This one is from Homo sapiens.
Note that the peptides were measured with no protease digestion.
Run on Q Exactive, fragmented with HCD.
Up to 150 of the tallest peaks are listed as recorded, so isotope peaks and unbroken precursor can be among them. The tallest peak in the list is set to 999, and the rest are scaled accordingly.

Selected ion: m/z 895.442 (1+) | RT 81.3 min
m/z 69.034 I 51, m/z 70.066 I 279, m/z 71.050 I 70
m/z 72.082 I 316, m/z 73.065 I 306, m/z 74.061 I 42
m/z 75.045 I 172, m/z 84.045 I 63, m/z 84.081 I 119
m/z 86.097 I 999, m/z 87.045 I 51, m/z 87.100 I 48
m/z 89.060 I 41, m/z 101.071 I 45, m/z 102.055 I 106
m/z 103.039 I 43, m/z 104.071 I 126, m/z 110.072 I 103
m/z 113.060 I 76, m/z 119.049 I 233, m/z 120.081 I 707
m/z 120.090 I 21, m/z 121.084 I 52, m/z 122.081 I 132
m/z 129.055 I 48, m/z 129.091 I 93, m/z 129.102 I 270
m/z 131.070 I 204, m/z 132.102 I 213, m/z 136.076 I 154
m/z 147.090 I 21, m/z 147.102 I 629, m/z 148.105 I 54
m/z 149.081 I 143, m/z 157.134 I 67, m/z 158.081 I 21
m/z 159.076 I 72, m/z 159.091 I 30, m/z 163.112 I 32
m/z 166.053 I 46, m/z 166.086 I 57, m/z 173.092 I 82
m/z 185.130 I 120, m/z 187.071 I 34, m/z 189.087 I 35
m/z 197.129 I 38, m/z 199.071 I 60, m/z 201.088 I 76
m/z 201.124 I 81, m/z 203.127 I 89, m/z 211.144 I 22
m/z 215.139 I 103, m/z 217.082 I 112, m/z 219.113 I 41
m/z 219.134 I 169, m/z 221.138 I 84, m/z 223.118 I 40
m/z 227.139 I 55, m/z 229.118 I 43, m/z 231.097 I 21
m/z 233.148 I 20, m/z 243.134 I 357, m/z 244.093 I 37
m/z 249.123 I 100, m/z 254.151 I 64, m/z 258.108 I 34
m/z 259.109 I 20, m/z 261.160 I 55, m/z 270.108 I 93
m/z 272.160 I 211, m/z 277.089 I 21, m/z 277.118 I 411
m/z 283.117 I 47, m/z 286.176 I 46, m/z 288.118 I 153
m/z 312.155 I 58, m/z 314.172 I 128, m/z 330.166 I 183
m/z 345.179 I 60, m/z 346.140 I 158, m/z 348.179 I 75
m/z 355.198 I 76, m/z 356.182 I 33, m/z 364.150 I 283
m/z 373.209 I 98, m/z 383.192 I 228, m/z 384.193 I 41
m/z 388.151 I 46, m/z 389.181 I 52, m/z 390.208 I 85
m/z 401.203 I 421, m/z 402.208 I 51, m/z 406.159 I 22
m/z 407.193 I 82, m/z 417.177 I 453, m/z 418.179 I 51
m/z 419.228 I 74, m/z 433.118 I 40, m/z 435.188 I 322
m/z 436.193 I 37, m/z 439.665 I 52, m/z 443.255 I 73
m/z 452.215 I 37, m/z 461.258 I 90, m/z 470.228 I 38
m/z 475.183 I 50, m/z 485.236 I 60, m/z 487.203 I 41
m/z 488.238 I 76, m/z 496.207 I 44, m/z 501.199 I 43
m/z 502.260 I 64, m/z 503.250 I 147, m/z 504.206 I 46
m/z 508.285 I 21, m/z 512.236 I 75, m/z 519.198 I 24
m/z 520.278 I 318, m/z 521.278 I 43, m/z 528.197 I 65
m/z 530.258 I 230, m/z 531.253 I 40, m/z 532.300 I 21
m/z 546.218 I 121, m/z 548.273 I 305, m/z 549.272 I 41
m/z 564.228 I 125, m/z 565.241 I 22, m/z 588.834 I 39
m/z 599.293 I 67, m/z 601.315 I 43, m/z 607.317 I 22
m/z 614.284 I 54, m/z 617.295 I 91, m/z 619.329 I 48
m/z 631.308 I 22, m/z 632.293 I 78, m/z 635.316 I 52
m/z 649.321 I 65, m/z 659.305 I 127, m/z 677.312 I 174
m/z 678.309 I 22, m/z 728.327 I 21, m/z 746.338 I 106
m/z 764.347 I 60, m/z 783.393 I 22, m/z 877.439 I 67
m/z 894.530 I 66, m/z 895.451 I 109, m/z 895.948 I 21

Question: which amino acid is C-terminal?
Leucine or isoleucine (L/I)

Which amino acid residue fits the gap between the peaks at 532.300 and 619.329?
Taking the difference yields 87.029, in agreement with serine (S), residue mass 87.032.

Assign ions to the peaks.
132.102  y1 +L
219.134  y2 +S
348.179  y3 +E
461.258  y4 +L
532.300  y5 +A
619.329  y6 +S
277.118  b2 +FE
364.150  b3 +S
435.188  b4 +A
548.273  b5 +L
677.312  b6 +E
764.347  b7 +S
201.124  y2-H2O
330.166  y3-H2O
443.255  y4-H2O
601.315  y6-H2O
417.177  b4-H2O
530.258  b5-H2O
659.305  b6-H2O
746.338  b7-H2O
249.123  a2
407.193  a4
520.278  a5
649.321  a6
877.439  p-H2O
254.151  internal SAL-H2O
270.108  internal ESA-H2O
272.160  internal SAL
288.118  internal ESA
314.172  internal ALE
401.203  internal ESAL
84.045  immonium E-H2O
86.097  immonium L/I
102.055  immonium E
120.081  immonium F
87.100  immonium L/I isotope
121.084  immonium F isotope
402.208  internal ESAL isotope
418.179  b4-H2O isotope
436.193  b4 isotope
521.278  a5 isotope
549.272  b5 isotope
678.309  b6 isotope

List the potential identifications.
FESALESL (confidence 99%)

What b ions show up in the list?
b2, b3, b4, b5, b6 and b7.

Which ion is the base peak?
The ion immonium L/I accounts for m/z 86.097: the immonium ion of leucine or isoleucine.

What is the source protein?
Fanconi anemia group J protein (BRIP1, Q9BX63), residues 874 to 881.

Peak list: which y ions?
y1, y2, y3, y4, y5 and y6.